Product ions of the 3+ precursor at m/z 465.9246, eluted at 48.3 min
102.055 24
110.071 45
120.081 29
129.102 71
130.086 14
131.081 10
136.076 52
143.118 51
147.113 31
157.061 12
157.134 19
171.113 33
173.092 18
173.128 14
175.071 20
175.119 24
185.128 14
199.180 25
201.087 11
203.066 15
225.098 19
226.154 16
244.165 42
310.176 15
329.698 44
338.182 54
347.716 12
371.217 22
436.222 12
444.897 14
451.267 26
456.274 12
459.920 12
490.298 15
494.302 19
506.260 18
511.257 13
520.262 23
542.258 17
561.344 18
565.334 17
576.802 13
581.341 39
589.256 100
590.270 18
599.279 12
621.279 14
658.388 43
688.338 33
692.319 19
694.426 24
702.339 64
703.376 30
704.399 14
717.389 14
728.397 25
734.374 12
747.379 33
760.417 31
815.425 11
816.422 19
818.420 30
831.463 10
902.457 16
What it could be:
* ERSSEILSHIPK, high, 99%
PTMs: none
Elemental formula: C60H102N18O20
Monoisotopic mass: 1394.7518 Da
Precursor error: +0.1 ppm
Intensity explained: 41%
Observed mass: 1394.752 Da
Annotation: 147.11: y1, 244.17: y2, 581.34: y5, 694.43: y6, 347.72: y6^2, 589.26: b5, 702.34: b6, 815.43: b7, 902.46: b8, 520.26: b9^2, 576.80: b10^2, 129.10: y1-H2O, 130.09: y1-NH3, 226.15: y2-H2O, 511.26: b9-H2O^2, 102.06: a1, 459.92: p-H2O^3, 338.18: internal LSH, 451.27: internal ILSH, 110.07: imm H

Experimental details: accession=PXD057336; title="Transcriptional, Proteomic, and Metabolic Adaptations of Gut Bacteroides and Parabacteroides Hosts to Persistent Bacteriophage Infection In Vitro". The protein sample was treated with trypsin for digestion. Fragmentation: HCD; instrument: Orbitrap Exploris 480.